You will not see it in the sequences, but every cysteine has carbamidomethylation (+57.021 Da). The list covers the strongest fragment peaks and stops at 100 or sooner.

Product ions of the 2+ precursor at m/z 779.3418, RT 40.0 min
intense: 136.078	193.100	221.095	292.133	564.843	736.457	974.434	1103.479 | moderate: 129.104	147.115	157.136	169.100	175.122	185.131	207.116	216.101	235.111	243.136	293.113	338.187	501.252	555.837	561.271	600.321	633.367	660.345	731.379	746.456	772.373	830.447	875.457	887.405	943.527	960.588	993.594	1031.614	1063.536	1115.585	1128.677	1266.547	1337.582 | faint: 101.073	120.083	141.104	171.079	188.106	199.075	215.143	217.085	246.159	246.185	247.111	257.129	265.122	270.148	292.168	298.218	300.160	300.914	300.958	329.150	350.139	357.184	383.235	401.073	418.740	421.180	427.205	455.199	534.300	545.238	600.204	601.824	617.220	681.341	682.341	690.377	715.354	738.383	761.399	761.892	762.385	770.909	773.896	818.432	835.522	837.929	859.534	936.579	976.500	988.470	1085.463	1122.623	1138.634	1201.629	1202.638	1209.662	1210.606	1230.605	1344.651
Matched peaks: y1 +R 175.122, y2 +Y 338.187, y3 +Y 501.252, y4 +V 600.321, y5 +D 715.354, y6 +G 772.373, y7 +D 887.405, y8 +S 974.434, y9 +E 1103.479, y10 +Y 1266.547, y11 +A 1337.582, b2 +GY 221.095, b3 +A 292.133, b4 +Y 455.199, y9-H2O 1085.463, a2 193.100, a4 427.205, Y immonium 136.078
Candidate sequences: {"GYAYESDGDVYYR": 0.99}
Modifications: none
Formula: C70H92N16O25
Calculated mass: 1556.6420 Da
Matched intensity: 38%
Protein: Cysteine--tRNA ligase (cysS, A0AAW9JV84)
Organism: Carnobacterium maltaromaticum
Neutral mass: 1556.669 Da
Residues whose order the peaks leave open: G1-Y2

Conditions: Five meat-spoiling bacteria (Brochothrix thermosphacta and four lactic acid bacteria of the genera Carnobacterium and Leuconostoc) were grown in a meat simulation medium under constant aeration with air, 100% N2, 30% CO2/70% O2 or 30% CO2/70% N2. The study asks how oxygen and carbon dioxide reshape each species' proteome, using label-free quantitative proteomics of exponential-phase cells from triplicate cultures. Recorded for this sample: material: bacterial cells; medium: meat simulation medium; time: exponential growth phase. For digestion, trypsin was used. Note that the data were acquired on Q Exactive HF-X with HCD fragmentation.